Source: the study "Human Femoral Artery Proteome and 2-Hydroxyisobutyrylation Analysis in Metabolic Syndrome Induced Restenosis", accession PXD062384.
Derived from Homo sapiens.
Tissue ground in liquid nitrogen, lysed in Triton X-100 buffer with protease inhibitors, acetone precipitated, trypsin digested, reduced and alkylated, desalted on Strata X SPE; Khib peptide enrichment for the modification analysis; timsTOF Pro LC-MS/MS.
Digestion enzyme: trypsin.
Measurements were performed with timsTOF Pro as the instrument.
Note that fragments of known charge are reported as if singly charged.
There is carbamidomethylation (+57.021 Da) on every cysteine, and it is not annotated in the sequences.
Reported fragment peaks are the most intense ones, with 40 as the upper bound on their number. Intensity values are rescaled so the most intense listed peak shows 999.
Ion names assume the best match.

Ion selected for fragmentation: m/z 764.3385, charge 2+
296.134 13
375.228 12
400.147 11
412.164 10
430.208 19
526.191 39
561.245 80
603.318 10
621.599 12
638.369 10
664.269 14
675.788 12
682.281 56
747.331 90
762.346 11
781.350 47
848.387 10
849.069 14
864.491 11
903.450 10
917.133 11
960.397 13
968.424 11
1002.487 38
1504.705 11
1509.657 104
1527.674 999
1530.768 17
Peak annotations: b3 (296.134), y3 (430.208), b5 (526.191), y4 (561.245), b7-H2O (664.269), b7 (682.281), y5 (747.331), b8 (781.350), y8 (1002.487), precursor (1527.674)
Likeliest peptide: HGTDDGVVWMN[Ammonia-loss]WK (confidence 70%)
Measured neutral mass: 1526.662 Da